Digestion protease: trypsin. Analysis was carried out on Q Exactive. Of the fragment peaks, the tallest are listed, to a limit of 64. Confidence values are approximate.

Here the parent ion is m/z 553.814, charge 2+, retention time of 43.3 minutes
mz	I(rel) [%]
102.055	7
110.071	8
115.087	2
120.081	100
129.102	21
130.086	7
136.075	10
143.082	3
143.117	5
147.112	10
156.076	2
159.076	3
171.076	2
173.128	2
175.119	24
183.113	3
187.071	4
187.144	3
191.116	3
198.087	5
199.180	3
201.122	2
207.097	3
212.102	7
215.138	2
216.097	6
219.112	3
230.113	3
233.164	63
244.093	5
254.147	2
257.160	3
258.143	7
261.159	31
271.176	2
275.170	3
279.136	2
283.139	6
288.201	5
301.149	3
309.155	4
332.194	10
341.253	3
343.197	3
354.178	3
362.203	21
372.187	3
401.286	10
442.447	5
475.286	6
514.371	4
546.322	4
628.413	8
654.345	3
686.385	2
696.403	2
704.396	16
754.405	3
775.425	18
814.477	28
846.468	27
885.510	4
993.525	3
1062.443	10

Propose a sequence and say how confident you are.
LFAAGTALSQK
Assignment confidence: 0.99

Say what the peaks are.
115.09 is int AA-CO; 120.08 is immonium F; 129.10 is y1-H2O; 130.09 is y1-NH3; 143.08 is int AA; 147.11 is y1; 159.08 is int GT; 173.13 is int LS-CO; 183.11 is int LS-H2O; 191.12 is int FA-CO; 198.09 is int SQ-H2O; 201.12 is int LS; 212.10 is int AGT-H2O; 216.10 is int SQ; 219.11 is int FA; 230.11 is int AGT; 233.16 is a2; 257.16 is y2-H2O; 258.14 is y2-NH3; 261.16 is b2; 275.17 is y2; 301.15 is int AAGT; 332.19 is b3; 343.20 is int GTAL; 362.20 is y3; 475.29 is y4; 546.32 is y5; 686.39 is y7-H2O; 704.40 is y7; 775.43 is y8; 846.47 is y9; 993.53 is y10
Apparently also in the isolation window: KVLSENTAGENILIR [z=3] - 175.12 is y1; 288.20 is y2; 341.25 is b3; 401.29 is y3; 514.37 is y4; 628.41 is y5; 814.48 is y7; 885.51 is y8